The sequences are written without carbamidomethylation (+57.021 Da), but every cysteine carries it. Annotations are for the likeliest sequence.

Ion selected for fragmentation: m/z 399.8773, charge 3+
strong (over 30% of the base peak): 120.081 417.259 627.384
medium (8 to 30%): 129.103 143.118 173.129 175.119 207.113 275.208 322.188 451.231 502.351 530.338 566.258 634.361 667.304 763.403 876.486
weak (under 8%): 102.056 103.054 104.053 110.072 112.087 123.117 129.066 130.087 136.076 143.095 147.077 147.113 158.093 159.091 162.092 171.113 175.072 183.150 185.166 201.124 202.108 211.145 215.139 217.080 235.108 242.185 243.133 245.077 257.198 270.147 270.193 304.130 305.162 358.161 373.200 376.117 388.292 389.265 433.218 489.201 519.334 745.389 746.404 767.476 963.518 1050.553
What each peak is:
m/z 147.113: y1
m/z 275.208: y2
m/z 388.292: y3
m/z 519.334: y4
m/z 634.361: y5
m/z 763.403: y6
m/z 876.486: y7
m/z 963.518: y8
m/z 1050.553: y9
m/z 235.108: b2
m/z 129.103: y1-H2O
m/z 130.087: y1-NH3
m/z 257.198: y2-H2O
m/z 745.389: y6-H2O
m/z 373.200: y6-H2O++
m/z 304.130: b3-H2O
m/z 207.113: a2
m/z 358.161: LED internal
m/z 376.117: EDM internal
m/z 489.201: LEDM internal
m/z 102.056: imm E
m/z 104.053: imm M
m/z 120.081: imm F
Candidate sequences:
1. FSSLEDMIKK | 99%
Modified residues: none | Formula: C53H88N12O17S | Matched intensity: 45% | Bond coverage: 9 of 9 | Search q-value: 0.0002 | Organism: Trypanosoma brucei | Residues whose order the peaks leave open: none

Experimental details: Taxonomy: Trypanosoma brucei. Conditions of this sample: material: cells; time: bloodstream form. Protease used: trypsin. What were the spectra measured on? Q Exactive. These are deconvoluted peaks, so an ion of higher charge, the precursor included, can appear at its 1+ m/z.